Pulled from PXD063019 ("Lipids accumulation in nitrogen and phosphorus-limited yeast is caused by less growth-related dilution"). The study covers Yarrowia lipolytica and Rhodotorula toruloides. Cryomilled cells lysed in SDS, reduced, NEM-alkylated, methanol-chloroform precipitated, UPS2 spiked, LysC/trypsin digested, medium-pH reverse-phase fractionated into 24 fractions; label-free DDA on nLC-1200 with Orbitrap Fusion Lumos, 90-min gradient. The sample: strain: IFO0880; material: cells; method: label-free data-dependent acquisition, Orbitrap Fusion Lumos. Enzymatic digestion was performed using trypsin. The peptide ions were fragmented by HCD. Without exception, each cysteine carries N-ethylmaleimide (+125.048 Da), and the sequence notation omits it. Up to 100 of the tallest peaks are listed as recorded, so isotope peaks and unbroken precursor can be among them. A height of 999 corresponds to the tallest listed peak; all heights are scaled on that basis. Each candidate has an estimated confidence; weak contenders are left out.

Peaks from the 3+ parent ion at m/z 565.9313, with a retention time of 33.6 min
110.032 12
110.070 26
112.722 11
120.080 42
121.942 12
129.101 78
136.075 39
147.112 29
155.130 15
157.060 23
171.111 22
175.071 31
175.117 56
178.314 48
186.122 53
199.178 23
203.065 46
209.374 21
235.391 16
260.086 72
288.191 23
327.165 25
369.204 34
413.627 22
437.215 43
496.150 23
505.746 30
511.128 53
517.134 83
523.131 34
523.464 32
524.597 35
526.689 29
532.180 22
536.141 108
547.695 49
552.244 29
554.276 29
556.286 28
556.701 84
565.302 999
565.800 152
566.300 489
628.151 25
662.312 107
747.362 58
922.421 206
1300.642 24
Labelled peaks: 120.08: Imm-F, 175.07: a2, 175.12: y1, 203.07: b2, 260.09: b3, 437.22: y3, 552.24: y4, 554.28: y10++, 662.31: y12++, 747.36: y14++, 922.42: y8
Top hit: SDGLSEGKPTTADFDR [very likely] / SDGLSEGKPSTADFER [long shot]
Mods: none | Monoisotopic mass: 1694.7748 Da | Precursor mass error: -1.6 ppm | Intensity explained: 20% | Backbone bonds with an ion: 8 of 15 | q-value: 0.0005 | Source protein: Dihydroorotate dehydrogenase (quinone), mitochondrial (FGENESH: predicted gene_1.395, A0A0K3C4I5)